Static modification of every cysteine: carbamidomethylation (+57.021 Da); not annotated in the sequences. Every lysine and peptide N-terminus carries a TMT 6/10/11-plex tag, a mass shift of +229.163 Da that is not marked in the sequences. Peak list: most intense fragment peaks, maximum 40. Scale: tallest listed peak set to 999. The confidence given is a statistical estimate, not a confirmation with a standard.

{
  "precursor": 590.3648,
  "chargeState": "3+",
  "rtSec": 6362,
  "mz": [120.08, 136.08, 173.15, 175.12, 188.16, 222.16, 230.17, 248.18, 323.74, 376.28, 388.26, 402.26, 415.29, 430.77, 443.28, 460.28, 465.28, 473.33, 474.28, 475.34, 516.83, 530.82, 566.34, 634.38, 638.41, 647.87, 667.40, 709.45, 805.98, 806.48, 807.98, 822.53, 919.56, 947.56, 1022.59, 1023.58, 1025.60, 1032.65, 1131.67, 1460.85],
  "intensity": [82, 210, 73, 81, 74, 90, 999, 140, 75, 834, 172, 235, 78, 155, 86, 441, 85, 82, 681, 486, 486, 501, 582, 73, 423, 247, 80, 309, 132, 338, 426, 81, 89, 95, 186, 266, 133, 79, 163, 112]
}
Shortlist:
  KSEGSLAYVK | near certain
Precursor mass error: +1.3 ppm
Explained intensity: 62%
Backbone bonds with an ion: 7 of 9
Protein's organism: Homo sapiens
Neutral mass: 1768.073 Da
Assignments: {"376.28": "y1", "475.34": "y2", "638.41": "y3", "709.45": "y4", "822.53": "y5", "402.26": "b3 2+", "430.77": "b4 2+", "947.56": "b5", "474.28": "b5 2+", "530.82": "b6 2+", "1131.67": "b7", "566.34": "b7 2+", "647.87": "b8 2+", "465.28": "b5-H2O 2+", "919.56": "a5", "136.08": "imm Y", "230.17": "tag ion"}

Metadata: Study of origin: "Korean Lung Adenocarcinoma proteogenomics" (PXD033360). Material from Homo sapiens was analysed. Experimental condition: material: lung tissue; clinical group: never-smoker lung adenocarcinoma without EGFR or ALK alteration; extract: tryptic peptides, high-pH reversed-phase fraction, global proteome; fraction: 10. The peptides result from digestion with trypsin. MS/MS on Q Exactive, fragmentation by HCD.